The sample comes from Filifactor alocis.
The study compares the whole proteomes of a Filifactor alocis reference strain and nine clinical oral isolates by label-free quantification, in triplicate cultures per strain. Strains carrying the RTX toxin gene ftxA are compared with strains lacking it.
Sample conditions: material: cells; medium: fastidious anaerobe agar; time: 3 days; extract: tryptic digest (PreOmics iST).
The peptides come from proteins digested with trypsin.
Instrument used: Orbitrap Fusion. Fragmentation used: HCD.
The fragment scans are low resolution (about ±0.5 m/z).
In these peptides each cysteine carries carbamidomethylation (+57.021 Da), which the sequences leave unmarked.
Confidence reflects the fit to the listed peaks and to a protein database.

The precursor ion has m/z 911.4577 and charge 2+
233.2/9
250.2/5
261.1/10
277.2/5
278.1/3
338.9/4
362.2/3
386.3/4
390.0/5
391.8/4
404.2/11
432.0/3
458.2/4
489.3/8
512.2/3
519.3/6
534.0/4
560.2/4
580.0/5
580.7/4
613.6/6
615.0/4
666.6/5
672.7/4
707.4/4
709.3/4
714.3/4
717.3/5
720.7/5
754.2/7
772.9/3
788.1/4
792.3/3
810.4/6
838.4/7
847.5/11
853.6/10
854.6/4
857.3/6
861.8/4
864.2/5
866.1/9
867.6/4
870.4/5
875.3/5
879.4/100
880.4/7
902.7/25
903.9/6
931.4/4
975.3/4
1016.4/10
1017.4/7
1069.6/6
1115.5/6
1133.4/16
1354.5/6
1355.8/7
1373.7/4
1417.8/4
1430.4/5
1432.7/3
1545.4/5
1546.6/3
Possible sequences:
- M[+15.9949]IEVSIPVRM[+15.9949]DDGSLK, probability 90%
Mass error: -0.2 ppm | Intensity explained: 24% | Bond coverage: 6 of 15 | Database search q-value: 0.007 | Source protein: Glutamate dehydrogenase (gluD, D6GU59) | Position in protein: 38-53 | Species: Filifactor alocis
Peak assignments: a2 at 233.2, b2 at 261.1, a3 at 362.2, y4-H2O at 386.3, b3 at 390.0, y4 at 404.2, b4 at 489.3, y5 at 519.3, b8-H2O at 867.6, precursor-H2O++ at 902.7, y10-H2O at 1115.5, y10 at 1133.4, y13 at 1432.7